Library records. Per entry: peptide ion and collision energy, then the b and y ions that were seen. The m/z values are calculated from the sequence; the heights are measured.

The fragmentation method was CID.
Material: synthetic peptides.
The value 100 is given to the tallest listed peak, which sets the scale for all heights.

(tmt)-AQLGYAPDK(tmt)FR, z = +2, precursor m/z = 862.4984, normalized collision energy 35
<peaks>
* 301.207 -> 13 [b1];
* 322.187 -> 2 [y2];
* 429.266 -> 31 [b2];
* 481.785 -> 1 [y6 2+];
* 542.350 -> 23 [b3];
* 563.316 -> 1 [y7 2+];
* 591.827 -> 3 [y8 2+];
* 599.371 -> 19 [b4];
* 648.369 -> 3 [y9 2+];
* 679.445 -> 100 [y3];
* 701.908 -> 1 [b9 2+];
* 712.398 -> 7 [y10 2+];
* 762.435 -> 31 [b5];
* 775.443 -> 14 [b10 2+];
* 794.472 -> 2 [y4];
* 833.472 -> 71 [b6];
* 891.525 -> 35 [y5];
* 962.562 -> 23 [y6];
* 1045.552 -> 79 [b8];
* 1125.625 -> 13 [y7];
* 1182.647 -> 46 [y8];
* 1295.731 -> 19 [y9];
* 1402.809 -> 3 [b9];
* 1423.790 -> 15 [y10];
* 1549.878 -> 12 [b10]
</peaks>

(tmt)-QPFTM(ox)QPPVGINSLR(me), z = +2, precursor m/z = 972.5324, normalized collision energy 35
<peaks>
* 302.219 -> 2 [y2];
* 358.229 -> 88 [b1];
* 389.251 -> 2 [y3];
* 435.264 -> 1 [y8 2+];
* 455.282 -> 3 [b2];
* 483.790 -> 6 [y9 2+];
* 503.294 -> 11 [y4];
* 547.819 -> 7 [y10 2+];
* 602.350 -> 19 [b3];
* 616.378 -> 6 [y5];
* 621.337 -> 15 [y11 2+];
* 671.861 -> 5 [y12 2+];
* 673.399 -> 31 [y6];
* 703.398 -> 28 [b4];
* 745.395 -> 4 [y13 2+];
* 772.468 -> 9 [y7];
* 793.922 -> 62 [y14 2+];
* 850.433 -> 20 [b5];
* 869.520 -> 27 [y8];
* 966.573 -> 34 [y9];
* 978.492 -> 21 [b6];
* 1075.544 -> 3 [b7];
* 1094.632 -> 34 [y10];
* 1172.597 -> 2 [b8];
* 1241.667 -> 15 [y11];
* 1271.666 -> 23 [b9];
* 1328.687 -> 4 [b10];
* 1342.715 -> 14 [y12];
* 1441.771 -> 9 [b11];
* 1489.783 -> 2 [y13];
* 1555.814 -> 2 [b12];
* 1586.836 -> 100 [y14];
* 1642.846 -> 2 [b13];
* 1755.930 -> 10 [b14]
</peaks>

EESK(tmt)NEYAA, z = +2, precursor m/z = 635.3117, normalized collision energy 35
<peaks>
* 259.092 -> 2 [b2];
* 324.155 -> 6 [y3];
* 409.216 -> 2 [b5 2+];
* 453.198 -> 3 [y4];
* 462.753 -> 2 [y6 2+];
* 473.738 -> 5 [b6 2+];
* 506.269 -> 10 [y7 2+];
* 555.269 -> 59 [b7 2+];
* 567.241 -> 3 [y5];
* 570.790 -> 5 [y8 2+];
* 590.788 -> 100 [b8 2+];
* 703.382 -> 4 [b4];
* 817.425 -> 4 [b5];
* 924.499 -> 2 [y6];
* 946.468 -> 14 [b6];
* 1011.531 -> 4 [y7];
* 1109.531 -> 3 [b7]
</peaks>

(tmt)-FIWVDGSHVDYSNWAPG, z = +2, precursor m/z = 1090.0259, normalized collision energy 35
<peaks>
* 490.323 -> 2 [b2];
* 586.309 -> 1 [b8 2+];
* 635.843 -> 2 [b9 2+];
* 676.402 -> 2 [b3];
* 693.356 -> 5 [b10 2+];
* 774.888 -> 5 [b11 2+];
* 775.470 -> 6 [b4];
* 818.404 -> 4 [b12 2+];
* 875.425 -> 23 [b13 2+];
* 890.497 -> 13 [b5];
* 947.519 -> 1 [b6];
* 968.465 -> 59 [b14 2+];
* 1003.984 -> 100 [b15 2+];
* 1034.551 -> 3 [b7];
* 1052.510 -> 2 [b16 2+];
* 1171.610 -> 3 [b8];
* 1270.678 -> 5 [b9];
* 1289.555 -> 2 [y12];
* 1385.705 -> 4 [b10];
* 1548.768 -> 2 [b11]
</peaks>

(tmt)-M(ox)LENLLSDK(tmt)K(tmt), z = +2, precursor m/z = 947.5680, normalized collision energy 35
<peaks>
* 733.534 -> 100 [y2];
* 1048.677 -> 11 [y5];
* 1161.761 -> 56 [y6];
* 1275.804 -> 11 [y7]
</peaks>

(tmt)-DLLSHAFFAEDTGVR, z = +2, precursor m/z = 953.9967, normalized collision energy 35
<peaks>
* 331.209 -> 5 [y3];
* 345.197 -> 50 [b1];
* 374.185 -> 2 [y7 2+];
* 432.257 -> 100 [y4];
* 458.281 -> 47 [b2];
* 507.285 -> 5 [b7 2+];
* 521.254 -> 3 [y9 2+];
* 547.283 -> 22 [y5];
* 571.365 -> 60 [b3];
* 616.337 -> 5 [b9 2+];
* 625.302 -> 3 [y11 2+];
* 658.397 -> 47 [b4];
* 668.818 -> 3 [y12 2+];
* 676.326 -> 7 [y6];
* 680.859 -> 8 [b10 2+];
* 725.360 -> 3 [y13 2+];
* 738.372 -> 12 [b11 2+];
* 747.363 -> 18 [y7];
* 788.896 -> 12 [b12 2+];
* 795.456 -> 32 [b5];
* 817.407 -> 10 [b13 2+];
* 866.493 -> 53 [b6];
* 866.941 -> 27 [b14 2+];
* 894.432 -> 38 [y8];
* 1013.562 -> 32 [b7];
* 1041.500 -> 53 [y9];
* 1112.537 -> 65 [y10];
* 1160.630 -> 22 [b8];
* 1231.667 -> 13 [b9];
* 1249.596 -> 53 [y11];
* 1336.628 -> 72 [y12];
* 1360.710 -> 22 [b10];
* 1449.712 -> 23 [y13];
* 1475.737 -> 77 [b11];
* 1562.796 -> 32 [y14];
* 1576.785 -> 3 [b12];
* 1633.806 -> 3 [b13];
* 1732.874 -> 8 [b14]
</peaks>

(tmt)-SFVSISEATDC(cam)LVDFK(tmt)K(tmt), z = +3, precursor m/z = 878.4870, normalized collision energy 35
<peaks>
* 317.202 -> 7 [b1];
* 367.270 -> 5 [y2 2+];
* 376.276 -> 50 [y1];
* 440.805 -> 100 [y3 2+];
* 464.271 -> 25 [b2];
* 498.318 -> 13 [y4 2+];
* 547.852 -> 7 [y5 2+];
* 563.339 -> 25 [b3];
* 604.394 -> 11 [y6 2+];
* 650.371 -> 24 [b4];
* 684.410 -> 86 [y7 2+];
* 733.534 -> 36 [y2];
* 741.923 -> 17 [y8 2+];
* 763.455 -> 32 [b5];
* 792.447 -> 20 [y9 2+];
* 827.966 -> 45 [y10 2+];
* 850.487 -> 95 [b6];
* 880.602 -> 13 [y3];
* 892.487 -> 7 [y11 2+];
* 936.003 -> 18 [y12 2+];
* 979.530 -> 20 [b7];
* 992.545 -> 16 [y13 2+];
* 995.629 -> 37 [y4];
* 1036.061 -> 20 [y14 2+];
* 1050.567 -> 16 [b8];
* 1085.595 -> 21 [y15 2+];
* 1094.697 -> 20 [y5];
* 1129.593 -> 36 [b16 2+];
* 1151.615 -> 12 [b9];
* 1159.129 -> 17 [y16 2+];
* 1207.781 -> 8 [y6];
* 1266.641 -> 38 [b10];
* 1367.812 -> 7 [y7];
* 1426.672 -> 12 [b11];
* 1482.839 -> 5 [y8];
* 1539.756 -> 4 [b12];
* 1583.887 -> 4 [y9];
* 1638.825 -> 5 [b13];
* 1654.924 -> 3 [y10];
* 1753.852 -> 25 [b14];
* 1870.998 -> 3 [y12]
</peaks>

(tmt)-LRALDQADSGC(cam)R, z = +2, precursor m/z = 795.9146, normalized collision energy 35
<peaks>
* 343.254 -> 2 [b1];
* 392.171 -> 2 [y3];
* 479.203 -> 100 [y4];
* 499.355 -> 7 [b2];
* 556.817 -> 10 [b8 2+];
* 570.393 -> 6 [b3];
* 594.230 -> 3 [y5];
* 624.791 -> 2 [y11 2+];
* 628.843 -> 2 [b10 2+];
* 665.267 -> 2 [y6];
* 683.477 -> 15 [b4];
* 708.859 -> 5 [b11 2+];
* 798.503 -> 14 [b5];
* 908.353 -> 4 [y8];
* 926.562 -> 2 [b6];
* 997.599 -> 2 [b7];
* 1021.437 -> 2 [y9];
* 1092.474 -> 6 [y10];
* 1112.626 -> 87 [b8];
* 1199.658 -> 1 [b9];
* 1256.680 -> 1 [b10];
* 1416.710 -> 3 [b11]
</peaks>

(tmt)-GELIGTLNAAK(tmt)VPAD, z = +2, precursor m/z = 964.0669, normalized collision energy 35
<peaks>
* 287.192 -> 1 [b1];
* 302.135 -> 1 [y3];
* 416.234 -> 9 [b2];
* 529.318 -> 13 [b3];
* 564.335 -> 2 [y9 2+];
* 614.859 -> 2 [y10 2+];
* 642.402 -> 25 [b4];
* 643.369 -> 7 [y11 2+];
* 699.424 -> 11 [b5];
* 756.453 -> 3 [y13 2+];
* 758.461 -> 9 [y5];
* 763.969 -> 97 [b11 2+];
* 800.472 -> 6 [b6];
* 813.503 -> 100 [b12 2+];
* 820.975 -> 6 [y14 2+];
* 829.498 -> 9 [y6];
* 862.030 -> 7 [b13 2+];
* 897.548 -> 68 [b14 2+];
* 900.535 -> 18 [y7];
* 913.556 -> 13 [b7];
* 1014.578 -> 6 [y8];
* 1027.599 -> 8 [b8];
* 1098.636 -> 8 [b9];
* 1127.662 -> 4 [y9];
* 1169.673 -> 8 [b10];
* 1228.710 -> 4 [y10];
* 1285.731 -> 9 [y11];
* 1398.815 -> 4 [y12];
* 1511.899 -> 2 [y13];
* 1526.931 -> 2 [b11];
* 1625.999 -> 3 [b12]
</peaks>

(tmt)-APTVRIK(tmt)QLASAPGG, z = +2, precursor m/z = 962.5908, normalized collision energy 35
<peaks>
* 301.207 -> 3 [b1];
* 598.376 -> 1 [b4];
* 612.913 -> 5 [b7 2+];
* 676.943 -> 11 [b8 2+];
* 733.485 -> 16 [b9 2+];
* 754.477 -> 3 [b5];
* 769.003 -> 32 [b10 2+];
* 812.491 -> 85 [y14 2+];
* 848.038 -> 100 [b12 2+];
* 867.561 -> 2 [b6];
* 896.564 -> 5 [b13 2+];
* 925.075 -> 6 [b14 2+];
* 1057.620 -> 2 [y9];
* 1170.704 -> 1 [y10];
* 1224.819 -> 3 [b7];
* 1326.806 -> 1 [y11];
* 1352.878 -> 1 [b8];
* 1465.962 -> 2 [b9];
* 1536.999 -> 2 [b10];
* 1624.031 -> 9 [b11];
* 1695.068 -> 7 [b12]
</peaks>

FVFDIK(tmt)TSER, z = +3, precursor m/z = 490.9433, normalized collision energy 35
<peaks>
* 175.119 -> 2 [y1];
* 247.144 -> 9 [b2];
* 391.194 -> 2 [y3];
* 425.253 -> 5 [y5 2+];
* 509.239 -> 1 [b4];
* 539.309 -> 9 [y7 2+];
* 540.818 -> 1 [b7 2+];
* 612.843 -> 100 [y8 2+];
* 622.324 -> 1 [b5];
* 648.855 -> 2 [b9 2+];
* 662.377 -> 3 [y9 2+]
</peaks>